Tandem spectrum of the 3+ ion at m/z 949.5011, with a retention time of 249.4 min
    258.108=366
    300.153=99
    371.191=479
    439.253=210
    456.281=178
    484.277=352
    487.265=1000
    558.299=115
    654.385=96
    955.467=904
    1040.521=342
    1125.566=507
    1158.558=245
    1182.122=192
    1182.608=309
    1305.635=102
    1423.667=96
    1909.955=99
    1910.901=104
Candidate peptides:
1) AGELLLGLGIPLEQHFGPMSEVAPGWK [probable, 90%]
Precursor mass error: -0.8 ppm | Cleavages seen: 11 of 26 | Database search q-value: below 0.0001 | Precursor neutral mass: 2845.481 Da
Peak labels: 487.265 -> y4+; 558.299 -> y5+ +A; 1158.558 -> y11+; 1305.635 -> y12+ +F; 1909.955 -> y17+; 955.467 -> y17++; 1040.521 -> y19++ +GI; 1125.566 -> y21++ +GL; 1182.122 -> y22++ +L; 258.108 -> b3+ +AGE; 371.191 -> b4+ +L; 484.277 -> b5+ +L; 654.385 -> b7+ +LG; 456.281 -> a5+; 300.153 -> internal-GEL

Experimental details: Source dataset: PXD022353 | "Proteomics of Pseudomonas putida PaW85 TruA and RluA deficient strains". The sample was prepared from Pseudomonas putida KT2440. Recorded for this sample: strain: PaW85 (KT2440 isogenic); material: whole cells; genotype: rluA deletion; medium: M9 glucose + casamino acids; time: mid-log phase. Proteins were subjected to digestion with trypsin. Instrument for these spectra: LTQ Orbitrap XL.